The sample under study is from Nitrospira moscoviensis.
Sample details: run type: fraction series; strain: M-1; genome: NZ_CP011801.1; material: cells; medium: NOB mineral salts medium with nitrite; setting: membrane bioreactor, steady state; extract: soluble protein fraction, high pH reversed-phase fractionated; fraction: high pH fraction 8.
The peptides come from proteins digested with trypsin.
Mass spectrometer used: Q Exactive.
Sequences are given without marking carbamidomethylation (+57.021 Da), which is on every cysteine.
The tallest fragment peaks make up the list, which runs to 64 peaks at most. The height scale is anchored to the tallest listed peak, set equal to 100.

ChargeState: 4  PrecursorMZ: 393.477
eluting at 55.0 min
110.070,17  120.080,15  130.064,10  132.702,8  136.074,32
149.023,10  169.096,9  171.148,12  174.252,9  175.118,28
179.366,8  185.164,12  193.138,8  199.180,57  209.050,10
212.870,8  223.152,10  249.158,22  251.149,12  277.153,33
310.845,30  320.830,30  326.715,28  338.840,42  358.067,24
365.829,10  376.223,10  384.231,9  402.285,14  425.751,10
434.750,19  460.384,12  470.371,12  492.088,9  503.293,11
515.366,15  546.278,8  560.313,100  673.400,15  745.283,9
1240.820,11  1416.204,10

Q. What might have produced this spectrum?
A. YLVVEVTDHLVKR, 99%

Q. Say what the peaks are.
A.
110.070: imm H
136.074: imm Y
175.118: y1
249.158: a2
277.153: b2
326.715: y5^2+
376.223: b3
384.231: y6^2+
402.285: y3
425.751: y7-H2O^2+
434.750: y7^2+
515.366: y4

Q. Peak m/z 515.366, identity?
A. m/z 515.366: y4, the last 4 residues (LVKR), charge 1+.